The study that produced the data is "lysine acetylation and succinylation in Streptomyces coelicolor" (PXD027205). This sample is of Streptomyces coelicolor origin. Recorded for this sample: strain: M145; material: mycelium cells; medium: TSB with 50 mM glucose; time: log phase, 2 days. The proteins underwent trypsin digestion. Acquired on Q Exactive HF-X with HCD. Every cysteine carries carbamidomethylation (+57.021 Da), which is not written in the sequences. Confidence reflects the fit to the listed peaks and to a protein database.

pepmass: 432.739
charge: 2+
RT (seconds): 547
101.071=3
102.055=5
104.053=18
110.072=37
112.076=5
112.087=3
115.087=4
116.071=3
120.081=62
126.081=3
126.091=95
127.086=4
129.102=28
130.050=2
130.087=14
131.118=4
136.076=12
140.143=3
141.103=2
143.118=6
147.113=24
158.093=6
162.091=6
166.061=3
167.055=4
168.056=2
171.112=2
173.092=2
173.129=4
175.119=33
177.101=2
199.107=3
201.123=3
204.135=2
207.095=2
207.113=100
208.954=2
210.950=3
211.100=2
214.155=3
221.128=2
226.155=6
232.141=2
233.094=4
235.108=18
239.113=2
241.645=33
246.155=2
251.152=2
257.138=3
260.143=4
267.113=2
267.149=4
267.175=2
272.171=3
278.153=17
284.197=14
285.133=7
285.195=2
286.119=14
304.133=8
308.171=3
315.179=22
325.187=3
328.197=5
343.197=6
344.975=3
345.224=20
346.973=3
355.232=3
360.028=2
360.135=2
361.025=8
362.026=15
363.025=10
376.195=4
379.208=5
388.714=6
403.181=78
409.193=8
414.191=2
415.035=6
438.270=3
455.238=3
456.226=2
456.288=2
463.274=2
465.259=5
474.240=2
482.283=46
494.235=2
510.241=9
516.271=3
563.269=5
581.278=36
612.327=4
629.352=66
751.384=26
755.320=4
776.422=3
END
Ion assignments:
147.11,y_1
278.15,y_2
409.19,y_3
510.24,y_4
581.28,y_5
751.38,y_6
376.20,y_6++
284.20,b_2
355.23,b_3
129.10,y_1-H2O
130.09,y_1-NH3
260.14,y_2-H2O
563.27,y_5-H2O
438.27,b_4-H2O
104.05,imm(M)
126.09,imm(K(ac)-NH3)
143.12,imm(K(ac))
Best candidate: LK(ac)ATMMK - 99%
Calculated mass: 863.4609 Da
Protein: Isocitrate dehydrogenase [NADP] (idh, Q9KZF3)
Protein's organism: Streptomyces coelicolor
Peptide ends: one end was not made by the enzyme